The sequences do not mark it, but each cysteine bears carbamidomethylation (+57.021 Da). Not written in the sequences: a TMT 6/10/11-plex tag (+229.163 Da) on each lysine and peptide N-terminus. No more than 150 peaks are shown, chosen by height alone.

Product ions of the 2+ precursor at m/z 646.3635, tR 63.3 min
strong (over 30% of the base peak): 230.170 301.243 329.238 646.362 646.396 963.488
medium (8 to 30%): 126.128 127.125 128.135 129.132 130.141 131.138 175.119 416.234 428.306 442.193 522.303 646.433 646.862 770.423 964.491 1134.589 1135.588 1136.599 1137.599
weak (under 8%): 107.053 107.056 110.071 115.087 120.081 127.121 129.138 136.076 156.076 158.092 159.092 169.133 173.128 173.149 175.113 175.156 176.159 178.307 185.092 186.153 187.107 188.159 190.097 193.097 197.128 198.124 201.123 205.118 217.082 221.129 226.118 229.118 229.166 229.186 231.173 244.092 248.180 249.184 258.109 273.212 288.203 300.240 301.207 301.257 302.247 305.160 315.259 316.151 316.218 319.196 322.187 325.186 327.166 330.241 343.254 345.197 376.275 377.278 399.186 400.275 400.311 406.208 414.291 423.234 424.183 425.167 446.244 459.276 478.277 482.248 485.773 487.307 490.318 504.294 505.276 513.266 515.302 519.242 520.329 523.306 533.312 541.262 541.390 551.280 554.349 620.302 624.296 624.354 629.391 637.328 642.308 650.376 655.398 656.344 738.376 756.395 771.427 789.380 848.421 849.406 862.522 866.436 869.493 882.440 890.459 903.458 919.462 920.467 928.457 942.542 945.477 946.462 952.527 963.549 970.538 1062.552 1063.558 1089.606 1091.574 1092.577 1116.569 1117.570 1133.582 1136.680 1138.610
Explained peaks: 175.12 = y1 +R | 322.19 = y2 +F | 423.23 = y3 +T | 522.30 = y4 +V | 637.33 = y5 +D | 738.38 = y6 +T | 866.44 = y7 +Q | 963.49 = y8 +P | 482.25 = y8(2+) | 329.24 = b1 +V | 554.35 = b3 +PQ | 655.40 = b4 +T | 770.42 = b5 +D | 869.49 = b6 +V | 970.54 = b7 +T | 158.09 = y1-NH3 | 305.16 = y2-NH3 | 406.21 = y3-NH3 | 504.29 = y4-H2O | 505.28 = y4-NH3 | 620.30 = y5-NH3 | 848.42 = y7-H2O | 849.41 = y7-NH3 | 945.48 = y8-H2O | 946.46 = y8-NH3 | 952.53 = b7-H2O | 301.24 = a1 | 942.54 = a7 | 646.36 = p(2+) | 173.13 = int(VT-CO) | 198.12 = int(PQ-CO) | 201.12 = int(VT) | 217.08 = int(TD) | 226.12 = int(PQ) | 316.15 = int(TDV) | 327.17 = int(PQT) | 442.19 = int(PQTD) | 541.26 = int(PQTDV) | 642.31 = int(PQTDVT) | 120.08 = F immonium | 230.17 = intact tag | 126.13 = reporter ion | 127.12 = reporter ion | 127.13 = reporter ion | 128.14 = reporter ion | 129.13 = reporter ion | 129.14 = reporter ion | 130.14 = reporter ion | 131.14 = reporter ion | 231.17 = intact tag 13C | 302.25 = a1 13C | 330.24 = b1 13C | 523.31 = y4 13C | 646.86 = p(2+) 13C | 771.43 = b5 13C | 964.49 = y8 13C
Sequences that fit: {"VPQTDVTFR": "secure"}
Chemical formula: C55[13C]4H95N14[15N]O17
Monoisotopic mass: 1290.7135 Da
Precursor mass error: -0.8 ppm
Intensity explained: 68%
Backbone bonds with an ion: 8 of 8
From protein: Apolipoprotein B-100 (Apob, E9Q414)
Protein positions: 1216-1224
Protein's organism: Mus musculus
Neutral mass: 1290.712 Da
Order taken from the database: none

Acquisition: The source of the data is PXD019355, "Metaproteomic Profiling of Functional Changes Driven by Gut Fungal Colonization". Taxon: Mus musculus. The protease here was trypsin. Precursors were fragmented using HCD; instrument: Orbitrap Fusion Lumos.